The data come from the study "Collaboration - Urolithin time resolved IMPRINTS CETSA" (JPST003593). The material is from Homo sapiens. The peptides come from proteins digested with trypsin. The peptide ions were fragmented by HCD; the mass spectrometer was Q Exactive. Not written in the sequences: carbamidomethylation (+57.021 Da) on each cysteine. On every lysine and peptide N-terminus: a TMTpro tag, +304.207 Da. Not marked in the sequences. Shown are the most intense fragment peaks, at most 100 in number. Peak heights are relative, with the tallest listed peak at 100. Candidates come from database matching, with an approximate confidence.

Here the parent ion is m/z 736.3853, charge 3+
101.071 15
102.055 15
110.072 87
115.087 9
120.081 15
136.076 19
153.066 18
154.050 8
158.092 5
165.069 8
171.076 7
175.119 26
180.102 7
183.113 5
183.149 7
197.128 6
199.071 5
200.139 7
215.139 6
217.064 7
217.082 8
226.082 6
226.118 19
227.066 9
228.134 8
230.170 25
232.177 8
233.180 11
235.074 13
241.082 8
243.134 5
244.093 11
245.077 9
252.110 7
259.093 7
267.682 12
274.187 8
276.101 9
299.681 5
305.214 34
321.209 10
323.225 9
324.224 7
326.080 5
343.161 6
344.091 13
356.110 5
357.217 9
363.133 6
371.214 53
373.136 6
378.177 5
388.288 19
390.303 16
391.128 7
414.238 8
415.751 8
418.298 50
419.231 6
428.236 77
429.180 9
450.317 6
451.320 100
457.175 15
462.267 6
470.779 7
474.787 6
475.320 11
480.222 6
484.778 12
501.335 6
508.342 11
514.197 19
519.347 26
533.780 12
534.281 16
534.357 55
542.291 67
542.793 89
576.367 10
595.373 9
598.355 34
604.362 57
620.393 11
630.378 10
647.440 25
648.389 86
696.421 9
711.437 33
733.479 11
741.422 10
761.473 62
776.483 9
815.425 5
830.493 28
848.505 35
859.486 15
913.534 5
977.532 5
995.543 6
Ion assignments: 451.320 [y1 +K], 598.355 [y2 +M[+15.9949]], 299.681 [y2^2], 711.437 [y3 +L], 418.298 [b1 +L], 519.347 [b2 +T], 648.389 [b3 +E], 761.473 [b4 +L], 848.505 [b5 +S], 995.543 [b6 +M[+15.9949]], 534.357 [y2-64], 267.682 [y2-64^2], 647.440 [y3-64], 776.483 [y4-64], 501.335 [b2-18], 630.378 [b3-18], 830.493 [b5-18], 977.532 [b6-18], 390.303 [a1], 620.393 [a3], 733.479 [a4], 363.133 [SM[+15.9949]Q internal], 373.136 [QDE internal], 391.128 [M[+15.9949]QD internal], 101.071 [imm. Q], 102.055 [imm. E], 305.214 [cleaved tag]
Suggested sequence: LTELSM[+15.9949]QDEELM[+15.9949]K
Estimated probability: 0.99
Alternative assignments: none
Error: -0.8 ppm | Share of listed intensity explained: 40% | Cleavages seen: 9 of 12 | Protein match: Mitochondrial import inner membrane translocase subunit Tim10 (TIMM10, P62072) | Taxon: Homo sapiens | Order taken from the database: Q7-E10